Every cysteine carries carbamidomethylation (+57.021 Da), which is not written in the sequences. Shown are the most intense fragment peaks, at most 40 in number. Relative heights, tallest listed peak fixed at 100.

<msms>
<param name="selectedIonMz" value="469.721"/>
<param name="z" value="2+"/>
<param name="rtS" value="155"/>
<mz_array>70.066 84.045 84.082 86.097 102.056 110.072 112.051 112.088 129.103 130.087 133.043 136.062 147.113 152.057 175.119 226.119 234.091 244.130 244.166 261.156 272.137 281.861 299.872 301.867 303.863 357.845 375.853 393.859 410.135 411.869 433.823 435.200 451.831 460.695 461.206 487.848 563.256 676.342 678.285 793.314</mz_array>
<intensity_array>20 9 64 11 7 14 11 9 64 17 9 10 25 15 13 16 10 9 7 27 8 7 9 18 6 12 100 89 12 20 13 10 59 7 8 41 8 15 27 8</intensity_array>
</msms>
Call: RDYQDNK
Reliability: firm
Not ruled out: none
Modifications: none; Backbone bonds with an ion: 5 of 6; Peptide ends: one end was not made by the enzyme; Order taken from the database: R1-D2
Assignments: 84.045 immonium Q-NH3, 84.082 immonium K-NH3, 112.088 immonium R-NH3, 129.103 y1-H2O+, 130.087 y1-NH3+, 147.113 y1+, 244.130 y2-NH3+, 261.156 y2+, 272.137 b2+, 435.200 b3+, 461.206 prec-NH3++, 563.256 b4+, 678.285 b5+

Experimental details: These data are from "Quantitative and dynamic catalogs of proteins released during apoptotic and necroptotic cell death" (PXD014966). Organism: Homo sapiens. Sample conditions: treatment: vehicle (DMSO); time: 7 h; method: label-free. Proteins were subjected to digestion with trypsin. For these spectra the fragmentation method was HCD.